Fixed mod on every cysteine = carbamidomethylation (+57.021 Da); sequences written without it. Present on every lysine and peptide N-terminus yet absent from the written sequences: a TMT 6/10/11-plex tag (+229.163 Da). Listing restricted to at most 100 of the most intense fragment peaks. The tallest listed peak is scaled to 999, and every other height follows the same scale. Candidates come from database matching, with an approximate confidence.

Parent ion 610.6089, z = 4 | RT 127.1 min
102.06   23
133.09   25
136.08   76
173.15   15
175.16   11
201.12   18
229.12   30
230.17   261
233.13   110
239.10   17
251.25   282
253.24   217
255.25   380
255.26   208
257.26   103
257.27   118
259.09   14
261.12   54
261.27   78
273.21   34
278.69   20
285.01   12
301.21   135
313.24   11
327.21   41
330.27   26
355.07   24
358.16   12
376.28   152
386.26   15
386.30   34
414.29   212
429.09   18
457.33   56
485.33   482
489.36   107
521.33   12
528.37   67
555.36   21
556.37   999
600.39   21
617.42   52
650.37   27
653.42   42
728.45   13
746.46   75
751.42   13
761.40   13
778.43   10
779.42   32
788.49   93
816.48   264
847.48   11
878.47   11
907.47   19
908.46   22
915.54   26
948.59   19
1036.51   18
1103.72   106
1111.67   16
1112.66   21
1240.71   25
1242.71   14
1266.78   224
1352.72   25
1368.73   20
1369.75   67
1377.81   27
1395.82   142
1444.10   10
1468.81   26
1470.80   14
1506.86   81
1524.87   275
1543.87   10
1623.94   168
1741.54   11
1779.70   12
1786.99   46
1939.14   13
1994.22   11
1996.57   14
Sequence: ALAAPYVEEYKEQLK [secure]
PTMs: only the fixed ones
Monoisotopic mass: 2438.4029 Da
Bonds covered: 14 of 14
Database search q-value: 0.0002
Protein: Apolipoprotein A-Ib (A0A3Q2D4Y7)
Position in protein: 203-217
Taxon: Cyprinodon variegatus
Precursor neutral mass: 2438.406 Da
Fragment assignments: Imm-E 102.06 | Imm-Y 136.08 | int. VE-CO 201.12 | int. VE 229.12 | tag ion 230.17 | int. PY-CO 233.13 | int. EE 259.09 | int. PY 261.12 | a1+ 273.21 | b1+ 301.21 | int. VEE 358.16 | y1+ 376.28 | a2+ 386.30 | b2+ 414.29 | a3+ 457.33 | b3+ 485.33 | y2+ 489.36 | int. YK 521.33 | a4+ 528.37 | b4+ 556.37 | y3-NH3+ 600.39 | y3+ 617.42 | int. EYK 650.37 | b5+ 653.42 | y4-H2O+ 728.45 | y4+ 746.46 | int. YKEQ 778.43 | int. EEYK 779.42 | a6+ 788.49 | b6+ 816.48 | b11++ 847.48 | b7+ 915.54 | y5+ 1103.72 | y6+ 1266.78 | y7-H2O+ 1377.81 | y7+ 1395.82 | y8-H2O+ 1506.86 | y8+ 1524.87 | y9+ 1623.94 | y10+ 1786.99

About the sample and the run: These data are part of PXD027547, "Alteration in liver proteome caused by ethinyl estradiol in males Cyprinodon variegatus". Organism of origin: Cyprinodon variegatus. The sample: run type: fraction series; material: liver; sex: male; TMT mix: 5 ethinyl estradiol 100 ng/L pools and 5 solvent control (DMSO) pools; time: 7 days exposure. Protein cleavage by trypsin. These spectra were measured on LTQ Orbitrap Elite.